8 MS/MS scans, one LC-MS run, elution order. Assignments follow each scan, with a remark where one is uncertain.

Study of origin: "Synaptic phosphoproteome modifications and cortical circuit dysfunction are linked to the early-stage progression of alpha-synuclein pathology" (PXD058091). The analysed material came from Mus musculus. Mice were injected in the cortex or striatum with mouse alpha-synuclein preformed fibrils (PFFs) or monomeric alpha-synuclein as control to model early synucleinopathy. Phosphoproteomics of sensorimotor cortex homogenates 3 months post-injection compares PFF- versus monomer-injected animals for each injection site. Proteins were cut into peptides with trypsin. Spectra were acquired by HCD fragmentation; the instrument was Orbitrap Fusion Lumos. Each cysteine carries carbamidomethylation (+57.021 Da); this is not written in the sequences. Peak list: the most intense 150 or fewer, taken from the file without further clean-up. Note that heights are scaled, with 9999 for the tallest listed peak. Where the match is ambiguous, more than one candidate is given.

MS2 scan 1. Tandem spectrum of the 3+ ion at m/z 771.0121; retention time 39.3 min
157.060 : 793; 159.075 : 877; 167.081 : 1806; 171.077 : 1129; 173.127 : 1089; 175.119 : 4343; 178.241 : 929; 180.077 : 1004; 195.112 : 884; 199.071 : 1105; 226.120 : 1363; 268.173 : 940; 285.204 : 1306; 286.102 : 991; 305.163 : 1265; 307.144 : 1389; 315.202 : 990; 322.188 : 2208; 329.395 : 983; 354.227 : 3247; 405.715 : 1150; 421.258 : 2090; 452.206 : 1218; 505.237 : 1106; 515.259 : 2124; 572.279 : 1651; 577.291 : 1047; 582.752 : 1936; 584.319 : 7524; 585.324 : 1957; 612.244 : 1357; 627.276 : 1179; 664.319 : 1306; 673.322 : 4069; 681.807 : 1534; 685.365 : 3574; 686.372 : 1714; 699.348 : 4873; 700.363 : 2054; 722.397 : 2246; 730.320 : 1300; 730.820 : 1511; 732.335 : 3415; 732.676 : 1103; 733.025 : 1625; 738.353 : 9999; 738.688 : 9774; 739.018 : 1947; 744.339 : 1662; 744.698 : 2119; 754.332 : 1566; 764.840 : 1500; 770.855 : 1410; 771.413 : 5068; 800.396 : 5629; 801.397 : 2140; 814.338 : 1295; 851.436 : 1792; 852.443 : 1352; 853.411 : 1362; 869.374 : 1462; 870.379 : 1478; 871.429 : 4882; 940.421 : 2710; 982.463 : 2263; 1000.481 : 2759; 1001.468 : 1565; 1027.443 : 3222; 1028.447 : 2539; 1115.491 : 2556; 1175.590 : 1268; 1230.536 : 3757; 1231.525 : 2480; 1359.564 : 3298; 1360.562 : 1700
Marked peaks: 175.119: y1, 869.374: y6, 1027.443: y8, 582.752: y9^2, 681.807: y11^2, 515.259: b5, 572.279: b6, 685.365: b7, 870.379: b16^2, 764.840: y13-H3PO4^2, 851.436: b9-H3PO4, 738.353: prec-H3PO4^3, 686.372: b7+i, 738.688: prec-H3PO4^3+i, 739.018: prec-H3PO4^3+2i, 852.443: b9-H3PO4+i, 1028.447: y8+i
Putative IDs: {"GSRVN(deam)GLPS(ph)PTHSAHCSFYR": "probable, 90%"}
Explained intensity: 31%
Protein: Serine/threonine-protein kinase DCLK1 (Dclk1, Q9JLM8)
Protein positions: 24-43
Order not shown by the fragments: G1-N5, P8-S9, P10-T11, S13-A14, H15-C16, S17-Y19

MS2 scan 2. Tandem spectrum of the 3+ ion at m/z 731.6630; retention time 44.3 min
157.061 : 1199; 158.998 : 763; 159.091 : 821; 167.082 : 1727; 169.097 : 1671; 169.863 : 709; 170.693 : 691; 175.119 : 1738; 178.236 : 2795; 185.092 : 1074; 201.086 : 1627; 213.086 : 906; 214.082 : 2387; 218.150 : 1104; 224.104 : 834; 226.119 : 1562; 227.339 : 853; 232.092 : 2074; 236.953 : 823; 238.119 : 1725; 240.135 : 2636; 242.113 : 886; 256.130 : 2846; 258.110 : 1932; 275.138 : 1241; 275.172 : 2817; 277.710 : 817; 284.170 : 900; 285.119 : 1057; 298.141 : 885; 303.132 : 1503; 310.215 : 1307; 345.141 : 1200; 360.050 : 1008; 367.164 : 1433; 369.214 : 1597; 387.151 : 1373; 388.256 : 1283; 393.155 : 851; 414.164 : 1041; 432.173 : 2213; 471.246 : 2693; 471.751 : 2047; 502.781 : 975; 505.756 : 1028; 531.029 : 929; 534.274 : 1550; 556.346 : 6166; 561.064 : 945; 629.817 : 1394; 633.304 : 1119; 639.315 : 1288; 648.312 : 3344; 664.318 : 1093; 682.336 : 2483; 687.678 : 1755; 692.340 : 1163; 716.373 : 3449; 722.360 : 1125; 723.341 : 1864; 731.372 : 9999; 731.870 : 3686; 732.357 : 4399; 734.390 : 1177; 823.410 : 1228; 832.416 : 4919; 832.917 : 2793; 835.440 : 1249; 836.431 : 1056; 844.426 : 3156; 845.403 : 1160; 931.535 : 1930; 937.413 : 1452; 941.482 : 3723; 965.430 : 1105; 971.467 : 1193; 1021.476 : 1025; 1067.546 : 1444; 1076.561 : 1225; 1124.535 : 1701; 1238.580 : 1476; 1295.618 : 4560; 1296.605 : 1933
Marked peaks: 218.150: y2, 275.172: y3, 388.256: y4, 556.346: y6, 716.373: y7, 844.426: y9, 941.482: y10, 471.246: y10^2, 232.092: b3, 303.132: b4, 432.173: b5, 505.756: y11-H3PO4^2, 1067.546: y12-H3PO4, 534.274: y12-H3PO4^2, 1124.535: y13-H3PO4, 1238.580: y15-H3PO4, 1295.618: y16-H3PO4, 648.312: y16-H3PO4^2, 832.416: y20-H3PO4^2, 937.413: y21-NH3^2, 157.061: b2-H2O, 214.082: b3-H2O, 285.119: b4-H2O, 414.164: b5-H2O, 167.082: int PS-H2O, 169.097: int PA, 185.092: int PS, 201.086: int AE, 226.119: int PGA, 238.119: int PSA-H2O, 256.130: int PSA, 258.110: int GAE, 298.141: int AEP, 345.141: int SGAE, 369.214: int PSAL, 471.751: y10^2+i, 832.917: y20-H3PO4^2+i
Putative IDs: {"SSGAEPSALGGGGGS(ph)PGACPALGAK": "confident, 99%"}
Explained intensity: 53%
Protein: Reticulon-3 (Rtn3, Q9ES97)
Protein positions: 17-41
Order not shown by the fragments: S1-G3, P6-S15, G17-A18, P20-A21, A24-K25

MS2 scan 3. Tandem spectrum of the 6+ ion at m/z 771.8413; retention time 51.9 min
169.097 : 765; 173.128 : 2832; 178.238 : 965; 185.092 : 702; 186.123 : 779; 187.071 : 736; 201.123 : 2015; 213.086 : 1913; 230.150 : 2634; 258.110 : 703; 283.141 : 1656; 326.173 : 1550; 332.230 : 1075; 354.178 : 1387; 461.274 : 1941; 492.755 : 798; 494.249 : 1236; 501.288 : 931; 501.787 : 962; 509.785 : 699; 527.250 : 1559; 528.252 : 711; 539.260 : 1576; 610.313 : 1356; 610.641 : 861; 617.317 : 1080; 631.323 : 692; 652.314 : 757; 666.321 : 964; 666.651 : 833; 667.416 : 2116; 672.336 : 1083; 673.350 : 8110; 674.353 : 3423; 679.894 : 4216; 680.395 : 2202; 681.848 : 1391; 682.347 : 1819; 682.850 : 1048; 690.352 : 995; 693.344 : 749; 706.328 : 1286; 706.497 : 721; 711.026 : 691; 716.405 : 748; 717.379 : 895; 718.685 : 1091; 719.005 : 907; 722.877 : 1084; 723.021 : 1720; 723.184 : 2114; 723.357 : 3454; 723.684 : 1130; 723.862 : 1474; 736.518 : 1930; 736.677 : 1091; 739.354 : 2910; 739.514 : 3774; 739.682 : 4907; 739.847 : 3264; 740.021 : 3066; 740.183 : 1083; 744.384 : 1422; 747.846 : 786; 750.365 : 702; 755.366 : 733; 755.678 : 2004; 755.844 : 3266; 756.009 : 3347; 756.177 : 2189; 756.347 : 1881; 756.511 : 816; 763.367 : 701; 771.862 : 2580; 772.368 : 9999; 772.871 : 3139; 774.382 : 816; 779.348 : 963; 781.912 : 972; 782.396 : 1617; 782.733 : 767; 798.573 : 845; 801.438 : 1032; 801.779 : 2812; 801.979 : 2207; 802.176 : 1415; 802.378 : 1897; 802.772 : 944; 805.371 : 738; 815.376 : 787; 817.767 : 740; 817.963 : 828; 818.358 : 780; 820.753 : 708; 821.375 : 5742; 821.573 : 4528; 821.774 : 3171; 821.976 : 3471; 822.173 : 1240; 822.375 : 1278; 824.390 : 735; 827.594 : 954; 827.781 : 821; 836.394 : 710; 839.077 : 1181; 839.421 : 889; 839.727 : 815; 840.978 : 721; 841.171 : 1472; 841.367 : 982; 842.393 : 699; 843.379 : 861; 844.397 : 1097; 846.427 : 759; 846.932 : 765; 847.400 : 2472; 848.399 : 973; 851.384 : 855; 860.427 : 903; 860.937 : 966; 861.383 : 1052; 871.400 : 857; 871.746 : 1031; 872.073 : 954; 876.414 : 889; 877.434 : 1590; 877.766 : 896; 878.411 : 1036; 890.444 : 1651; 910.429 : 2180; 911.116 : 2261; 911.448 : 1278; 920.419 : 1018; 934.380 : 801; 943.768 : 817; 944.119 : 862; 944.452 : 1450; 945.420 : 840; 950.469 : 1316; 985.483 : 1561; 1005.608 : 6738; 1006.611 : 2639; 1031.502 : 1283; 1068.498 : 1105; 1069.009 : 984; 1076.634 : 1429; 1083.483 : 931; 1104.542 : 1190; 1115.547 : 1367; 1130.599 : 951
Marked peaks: none made
Putative IDs: unknown

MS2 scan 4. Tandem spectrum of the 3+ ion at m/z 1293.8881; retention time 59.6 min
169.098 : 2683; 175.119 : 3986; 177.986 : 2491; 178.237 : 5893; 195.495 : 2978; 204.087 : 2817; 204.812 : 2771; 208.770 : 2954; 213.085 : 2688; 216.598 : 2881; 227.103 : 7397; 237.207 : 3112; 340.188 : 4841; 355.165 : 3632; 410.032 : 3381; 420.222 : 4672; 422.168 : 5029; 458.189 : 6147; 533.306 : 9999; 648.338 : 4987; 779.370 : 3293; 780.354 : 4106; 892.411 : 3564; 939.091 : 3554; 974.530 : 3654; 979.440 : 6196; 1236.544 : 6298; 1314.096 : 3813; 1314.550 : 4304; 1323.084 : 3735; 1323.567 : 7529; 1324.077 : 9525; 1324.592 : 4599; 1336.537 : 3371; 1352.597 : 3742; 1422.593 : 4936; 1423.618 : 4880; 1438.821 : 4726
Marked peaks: 175.119: y1, 420.222: y4, 533.306: y5, 648.338: y6, 892.411: y8, 979.440: y9, 1236.544: y11, 1422.593: y13, 1314.550: y24^2, 458.189: b5, 1314.096: y25-H3PO4^2, 779.370: b8-H2O, 780.354: b8-NH3, 227.103: int PE, 340.188: int PEL
Putative IDs: {"SN(deam)GPTPELLASSPPDNKS(ph)PDEATAADQESEDDLSASR": "probable, 85%"}
Explained intensity: 46%
Protein: FERM, ARHGEF and pleckstrin domain-containing protein 1 (Farp1, F8VPU2)
Protein positions: 864-900
Order not shown by the fragments: S1-T5, P6-P13, P14-A24, A25-D26, Q27-E28, E30-D31, S34-S36

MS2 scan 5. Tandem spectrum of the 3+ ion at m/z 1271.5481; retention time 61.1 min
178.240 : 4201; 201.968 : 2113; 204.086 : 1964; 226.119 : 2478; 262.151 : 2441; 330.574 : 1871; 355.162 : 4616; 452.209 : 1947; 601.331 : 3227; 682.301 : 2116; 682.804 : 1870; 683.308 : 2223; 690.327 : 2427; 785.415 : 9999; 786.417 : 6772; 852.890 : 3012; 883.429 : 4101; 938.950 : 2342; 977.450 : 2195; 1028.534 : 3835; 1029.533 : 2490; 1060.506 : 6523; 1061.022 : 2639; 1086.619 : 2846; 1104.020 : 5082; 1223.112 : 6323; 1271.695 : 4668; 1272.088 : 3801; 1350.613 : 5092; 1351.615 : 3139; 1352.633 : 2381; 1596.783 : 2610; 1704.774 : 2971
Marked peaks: 262.151: y2, 601.331: y5, 785.415: y7, 1028.534: y10, 883.429: y17^2, 1060.506: y20^2, 1104.020: y21^2, 938.950: y18-NH3^2, 355.162: b4-H3PO4, 226.119: int QP, 786.417: y7+i, 1029.533: y10+i
Putative IDs: {"VADS(ph)SSFDEDSSDALSPEQPASHESQ(deam)GSVPSPLESR": "possible, 50%"}

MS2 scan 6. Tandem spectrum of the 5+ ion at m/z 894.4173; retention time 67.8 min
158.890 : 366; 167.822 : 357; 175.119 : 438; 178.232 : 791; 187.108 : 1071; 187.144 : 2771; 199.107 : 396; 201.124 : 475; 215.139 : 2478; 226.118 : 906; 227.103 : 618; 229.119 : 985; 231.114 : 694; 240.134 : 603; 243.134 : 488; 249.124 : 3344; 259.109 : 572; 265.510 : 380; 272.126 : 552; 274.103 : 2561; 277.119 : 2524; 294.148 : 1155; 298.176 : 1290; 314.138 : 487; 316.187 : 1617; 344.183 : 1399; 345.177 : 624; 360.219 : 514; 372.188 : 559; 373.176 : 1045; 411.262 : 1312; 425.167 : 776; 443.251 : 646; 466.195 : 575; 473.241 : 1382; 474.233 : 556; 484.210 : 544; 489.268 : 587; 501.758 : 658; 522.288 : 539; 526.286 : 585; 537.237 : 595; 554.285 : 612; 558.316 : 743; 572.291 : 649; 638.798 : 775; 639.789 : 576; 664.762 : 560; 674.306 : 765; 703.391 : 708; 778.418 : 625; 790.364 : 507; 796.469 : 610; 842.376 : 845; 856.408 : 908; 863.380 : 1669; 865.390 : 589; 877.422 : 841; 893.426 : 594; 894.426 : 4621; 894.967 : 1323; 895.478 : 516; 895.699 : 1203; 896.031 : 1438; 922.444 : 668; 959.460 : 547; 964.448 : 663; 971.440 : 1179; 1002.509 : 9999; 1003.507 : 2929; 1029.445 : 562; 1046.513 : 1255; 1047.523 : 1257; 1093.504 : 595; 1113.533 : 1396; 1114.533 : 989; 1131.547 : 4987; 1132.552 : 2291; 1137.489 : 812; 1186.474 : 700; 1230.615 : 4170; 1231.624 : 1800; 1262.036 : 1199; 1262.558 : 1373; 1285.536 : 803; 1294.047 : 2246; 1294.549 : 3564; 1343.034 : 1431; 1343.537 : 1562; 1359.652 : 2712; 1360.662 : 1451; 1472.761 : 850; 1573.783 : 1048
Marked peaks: 360.219: y3, 489.268: y4, 703.391: y6, 1002.509: y9, 501.758: y9^2, 1131.547: y10, 1230.615: y11, 1359.652: y12, 1472.761: y13, 1573.783: y14, 674.306: b17^3, 1113.533: y10-H2O, 298.176: int TIT-H2O, 316.187: int TIT, 443.251: int TLEV, 1003.507: y9+i, 1114.533: y10-H2O+i, 1132.552: y10+i, 1231.624: y11+i, 1360.662: y12+i
Putative IDs: {"QHPEAFS(ph)PDANMQIFVKT(ph)LT(ph)GKTITLEVEPSDTIENVK": "unlikely, 10%", "QHPEAFS(ph)PDANMQIFVKT(ph)LTGKT(ph)ITLEVEPSDTIENVK": "unlikely, 5%", "QHPEAFS(ph)PDANMQIFVKTLT(ph)GKT(ph)ITLEVEPSDTIENVK": "unlikely, 5%"}
The site of the modification is ambiguous.

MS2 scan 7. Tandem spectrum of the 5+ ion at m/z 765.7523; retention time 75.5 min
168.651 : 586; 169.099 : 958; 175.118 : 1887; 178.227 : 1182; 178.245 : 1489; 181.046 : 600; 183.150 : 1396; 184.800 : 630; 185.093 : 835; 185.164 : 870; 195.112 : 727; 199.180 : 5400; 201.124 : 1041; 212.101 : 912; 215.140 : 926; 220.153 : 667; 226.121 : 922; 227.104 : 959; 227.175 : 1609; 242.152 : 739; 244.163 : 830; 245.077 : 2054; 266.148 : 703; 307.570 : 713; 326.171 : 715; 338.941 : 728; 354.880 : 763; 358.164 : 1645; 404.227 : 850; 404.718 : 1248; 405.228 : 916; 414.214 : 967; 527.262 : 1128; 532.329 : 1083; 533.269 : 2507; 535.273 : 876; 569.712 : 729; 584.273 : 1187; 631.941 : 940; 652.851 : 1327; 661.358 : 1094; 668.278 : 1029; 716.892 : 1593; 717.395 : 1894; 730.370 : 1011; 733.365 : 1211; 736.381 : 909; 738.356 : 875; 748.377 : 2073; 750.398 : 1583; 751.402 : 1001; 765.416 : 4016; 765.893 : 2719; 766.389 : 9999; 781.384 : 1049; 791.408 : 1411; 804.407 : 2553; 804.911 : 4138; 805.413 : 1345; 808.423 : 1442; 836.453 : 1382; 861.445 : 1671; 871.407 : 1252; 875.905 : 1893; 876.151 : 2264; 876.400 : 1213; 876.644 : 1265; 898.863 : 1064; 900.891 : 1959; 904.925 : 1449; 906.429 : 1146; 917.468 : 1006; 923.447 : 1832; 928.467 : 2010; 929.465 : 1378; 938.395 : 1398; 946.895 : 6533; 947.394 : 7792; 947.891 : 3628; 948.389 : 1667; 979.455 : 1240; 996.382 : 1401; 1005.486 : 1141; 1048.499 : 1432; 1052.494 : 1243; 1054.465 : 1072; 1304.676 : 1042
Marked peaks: 175.118: y1, 404.227: y3, 533.269: y4, 661.358: y5, 808.423: y6, 404.718: y6^2, 923.447: y7, 1052.494: y8, 584.273: y9^2, 227.175: b2, 979.455: b8, 791.408: y6-NH3, 906.429: y7-NH3, 946.895: y16-H3PO4^2, 1048.499: b9-H2O, 199.180: a2, 326.171: int LPD, 414.214: int IYH, 947.394: y16-H3PO4^2+i, 947.891: y16-H3PO4^2+2i, 948.389: y16-H3PO4^2+3i
Putative IDs: {"ILDEIEEHSIKIYHLPDAES(ph)DEDEDFKEQTR selected as M+1": "likely, 80%", "ILDEIEEHS(ph)IKIYHLPDAESDEDEDFKEQTR selected as M+1": "unlikely, 5%"}
The site of the modification is ambiguous.
Protein: Septin-2 (Septin2, P42208)
Protein positions: 199-229

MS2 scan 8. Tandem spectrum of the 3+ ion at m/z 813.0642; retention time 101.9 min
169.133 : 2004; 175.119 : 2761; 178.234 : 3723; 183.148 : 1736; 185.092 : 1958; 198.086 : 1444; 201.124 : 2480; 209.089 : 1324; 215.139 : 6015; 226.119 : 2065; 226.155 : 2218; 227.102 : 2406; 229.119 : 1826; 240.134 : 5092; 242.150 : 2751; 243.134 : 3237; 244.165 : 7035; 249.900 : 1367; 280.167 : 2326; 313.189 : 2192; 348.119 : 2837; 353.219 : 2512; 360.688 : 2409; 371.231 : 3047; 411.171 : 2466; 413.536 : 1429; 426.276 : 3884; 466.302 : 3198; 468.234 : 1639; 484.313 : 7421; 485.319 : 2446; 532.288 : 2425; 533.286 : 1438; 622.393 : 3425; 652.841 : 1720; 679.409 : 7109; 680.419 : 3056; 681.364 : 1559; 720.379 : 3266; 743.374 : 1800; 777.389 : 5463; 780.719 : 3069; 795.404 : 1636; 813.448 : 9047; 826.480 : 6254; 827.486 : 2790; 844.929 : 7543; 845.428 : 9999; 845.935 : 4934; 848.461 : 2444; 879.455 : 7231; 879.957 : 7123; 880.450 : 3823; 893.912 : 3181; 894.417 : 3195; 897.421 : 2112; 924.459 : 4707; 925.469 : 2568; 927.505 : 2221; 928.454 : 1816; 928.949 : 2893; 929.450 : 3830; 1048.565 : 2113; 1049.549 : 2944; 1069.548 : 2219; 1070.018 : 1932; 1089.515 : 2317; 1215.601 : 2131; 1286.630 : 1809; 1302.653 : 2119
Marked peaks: 175.119: y1, 720.379: y6, 360.688: y6^2, 777.389: y7, 897.421: y16^2, 426.276: b4, 743.374: b13^2
Putative IDs: {"VLVNGCRNLTPCTSSGADPYVR selected as M+1": "unlikely, 25%", "PQPRCASSRWTSSRPTSTSMR selected as M+1": "unlikely, 25%", "VLVN(deam)GCRNLTPCTSSGADPYVR": "unlikely, 5%"}